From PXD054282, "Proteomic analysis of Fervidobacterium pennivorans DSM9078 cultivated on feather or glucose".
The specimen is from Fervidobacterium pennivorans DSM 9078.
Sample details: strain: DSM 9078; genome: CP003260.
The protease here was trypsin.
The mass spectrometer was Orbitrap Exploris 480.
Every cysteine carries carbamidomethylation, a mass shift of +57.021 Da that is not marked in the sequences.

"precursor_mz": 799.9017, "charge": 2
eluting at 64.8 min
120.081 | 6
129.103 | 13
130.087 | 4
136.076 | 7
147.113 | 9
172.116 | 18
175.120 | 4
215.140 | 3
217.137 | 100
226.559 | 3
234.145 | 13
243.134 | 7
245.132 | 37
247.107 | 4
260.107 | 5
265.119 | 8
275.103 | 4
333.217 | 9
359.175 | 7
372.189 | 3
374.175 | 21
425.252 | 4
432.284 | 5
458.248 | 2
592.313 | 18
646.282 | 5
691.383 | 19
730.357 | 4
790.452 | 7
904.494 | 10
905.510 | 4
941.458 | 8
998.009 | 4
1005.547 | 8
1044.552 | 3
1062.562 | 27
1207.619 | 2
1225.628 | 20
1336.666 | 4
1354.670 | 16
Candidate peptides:
1. MIEYGTNVVCVVSK, probability 99%
Modifications: only the fixed ones | Molecular formula: C69H115N17O22S2 | Source protein: Succinyl-CoA synthetase, alpha subunit (Ferpe_0306, H9UAA4) | Protein's organism: Fervidobacterium pennivorans | Measured neutral mass: 1597.789 Da | Residues the ladder does not order: M1-I2
Peaks accounted for: 147.11 = y1, 234.15 = y2, 333.22 = y3, 432.28 = y4, 592.31 = y5, 691.38 = y6, 790.45 = y7, 904.49 = y8, 1005.55 = y9, 1062.56 = y10, 1225.63 = y11, 1354.67 = y12, 245.13 = b2, 374.18 = b3, 129.10 = y1-H2O, 130.09 = y1-NH3, 1044.55 = y10-H2O, 1207.62 = y11-H2O, 1336.67 = y12-H2O, 217.14 = a2, 215.14 = internal IE-CO, 243.13 = internal IE, 260.11 = internal VC, 359.18 = internal VVC, 372.19 = internal GTNV, 458.25 = internal VVCV, 136.08 = immonium Y